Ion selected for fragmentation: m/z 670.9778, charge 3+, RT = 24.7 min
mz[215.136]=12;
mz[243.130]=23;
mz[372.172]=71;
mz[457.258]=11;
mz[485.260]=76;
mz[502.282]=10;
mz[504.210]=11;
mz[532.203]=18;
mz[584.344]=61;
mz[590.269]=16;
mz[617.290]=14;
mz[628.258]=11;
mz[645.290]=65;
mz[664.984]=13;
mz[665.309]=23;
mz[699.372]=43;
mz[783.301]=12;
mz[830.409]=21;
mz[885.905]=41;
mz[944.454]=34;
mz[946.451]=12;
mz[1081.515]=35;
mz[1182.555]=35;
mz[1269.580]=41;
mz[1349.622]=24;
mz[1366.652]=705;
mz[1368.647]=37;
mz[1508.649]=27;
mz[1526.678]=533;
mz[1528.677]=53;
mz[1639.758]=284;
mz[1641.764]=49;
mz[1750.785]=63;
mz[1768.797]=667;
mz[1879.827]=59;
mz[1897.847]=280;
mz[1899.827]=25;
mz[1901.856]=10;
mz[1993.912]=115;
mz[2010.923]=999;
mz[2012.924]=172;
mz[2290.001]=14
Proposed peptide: LEELC(+57.02)PSTHNMDVPNVR
Confidence: near certain
Mods: carbamidomethylation on C5
Calculated mass: 2009.9299 Da
Error: -9.1 ppm
Matched intensity: 88%
Backbone bonds with an ion: 13 of 16
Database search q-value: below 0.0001
Protein's organism: Periconia digitata
Precursor neutral mass: 2009.912 Da
Peaks accounted for:
  215.136 a2
  243.130 b2
  372.172 b3
  485.260 b4
  532.203 internal EELC(+57.02)
  584.344 y5
  590.269 y15+++
  617.290 a5
  645.290 b5
  664.984 precursor-H2O+++
  665.309 precursor-NH3+++
  699.372 y6
  830.409 y7
  944.454 y8
  1081.515 y9
  1182.555 y10
  1269.580 y11
  1349.622 y12-NH3
  1366.652 y12
  1508.649 b13-H2O
  1526.678 b13
  1639.758 y14
  1750.785 y15-H2O
  1768.797 y15
  1879.827 y16-H2O
  1897.847 y16
  2010.923 precursor

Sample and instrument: organism=Periconia digitata. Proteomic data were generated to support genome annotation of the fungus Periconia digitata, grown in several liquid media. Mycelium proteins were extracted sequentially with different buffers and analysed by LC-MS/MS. Recorded for this sample: strain: Y3 (CNCM I-4278); material: mycelium. Digestion of the proteins employed trypsin. Mass spectrometer used: timsTOF Pro.